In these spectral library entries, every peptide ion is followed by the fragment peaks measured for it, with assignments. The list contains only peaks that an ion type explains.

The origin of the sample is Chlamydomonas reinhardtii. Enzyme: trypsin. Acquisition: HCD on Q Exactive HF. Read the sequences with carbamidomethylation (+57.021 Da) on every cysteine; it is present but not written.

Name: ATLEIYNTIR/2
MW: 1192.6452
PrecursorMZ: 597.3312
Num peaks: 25
102.055 6 immonium E
136.076 17 immonium Y
145.097 33 a2
155.081 18 b2-H2O
173.092 29 b2
175.119 36 y1
187.144 29 TL-CO internal
197.129 11 TL-H2O internal
215.139 53 TL internal
243.134 55 LE internal
268.166 55 b3-H2O
286.176 8 b3
288.203 10 y2
344.182 8 TLE internal
389.251 7 y3
397.210 8 b4-H2O
415.220 13 b4
486.267 7 y4-NH3
503.297 24 y4
649.332 7 y5-NH3
666.357 93 y5
779.440 100 y6
890.466 10 y7-H2O
908.484 84 y7
1021.569 36 y8
Match probability: 0.99

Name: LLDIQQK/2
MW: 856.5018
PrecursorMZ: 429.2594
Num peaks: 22
101.071 11 immonium Q
129.102 13 y1-H2O
130.086 4 y1-NH3
147.113 7 y1
199.180 100 a2
201.123 18 LD-CO internal
227.175 14 b2
229.118 14 LD internal
242.149 8 IQ internal
257.124 14 QQ internal
257.161 11 y2-H2O
258.145 22 y2-NH3
275.171 22 y2
342.202 9 b3
357.177 14 DIQ internal
385.219 17 y3-H2O
386.203 23 y3-NH3
403.229 11 y3
516.314 23 y4
614.314 5 y5-NH3
631.341 57 y5
744.426 22 y6
Match probability: 0.99

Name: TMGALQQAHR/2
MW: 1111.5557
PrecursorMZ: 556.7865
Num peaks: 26
101.071 12 immonium Q
104.053 6 immonium M
110.072 63 immonium H
175.119 47 y1
205.100 87 a2
209.104 5 AH internal
233.095 28 b2
242.150 9 LQ internal
260.107 9 MGA internal
272.106 5 b3-H2O
290.117 32 b3
312.179 14 y2
333.159 7 a4
343.142 4 b4-H2O
361.154 11 b4
376.711 7 y6^2+
383.216 17 y3
440.741 15 y8^2+
506.261 8 y9^2+
511.274 26 y4
622.308 8 y5-NH3
639.331 37 y5
752.415 33 y6
823.454 12 y7
863.446 12 y8-NH3
880.474 100 y8
Match probability: 0.99